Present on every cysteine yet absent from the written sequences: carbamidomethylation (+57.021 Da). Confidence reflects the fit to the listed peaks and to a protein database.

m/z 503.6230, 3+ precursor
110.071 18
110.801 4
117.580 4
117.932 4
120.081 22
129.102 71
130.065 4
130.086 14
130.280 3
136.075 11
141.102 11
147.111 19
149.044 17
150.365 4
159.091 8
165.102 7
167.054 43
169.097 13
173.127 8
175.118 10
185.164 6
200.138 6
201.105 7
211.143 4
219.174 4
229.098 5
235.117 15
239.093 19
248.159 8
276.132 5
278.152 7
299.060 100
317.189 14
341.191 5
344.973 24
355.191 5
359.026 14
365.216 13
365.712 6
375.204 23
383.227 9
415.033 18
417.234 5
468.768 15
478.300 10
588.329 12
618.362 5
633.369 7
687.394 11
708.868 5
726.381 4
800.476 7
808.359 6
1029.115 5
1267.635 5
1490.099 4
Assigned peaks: {"147.111": "y1 +K", "248.159": "y2 +T", "588.329": "y6", "687.394": "y7 +V", "800.476": "y8 +L", "200.138": "b2 +AK", "355.191": "b6 2+", "129.102": "y1-H2O", "130.086": "y1-NH3", "417.234": "y4-NH3", "165.102": "b3-H2O 2+", "278.152": "b5-NH3 2+", "110.071": "imm. H", "120.081": "imm. F"}
Peptide call: AKFQPHLVGPSVTK (90%)
Modified residues: none | Mass error: -2.6 ppm | Bonds covered: 6 of 13 | Source protein: Uncharacterized protein (NITMOv2_1415, A0A0K2GB78) | Position in protein: 82-95 | Organism: Nitrospira moscoviensis | Measured neutral mass: 1507.847 Da | Residues the ladder does not order: A1-K2, F3-H6, G9-V12

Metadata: Organism: Nitrospira moscoviensis. Recorded for this sample: run type: fraction series; strain: M-1; genome: NZ_CP011801.1; material: cells; medium: NOB mineral salts medium with nitrite; setting: membrane bioreactor, steady state; extract: soluble protein fraction, high pH reversed-phase fractionated; fraction: high pH fraction 6. Digestion protease: trypsin. Spectrometer: Q Exactive.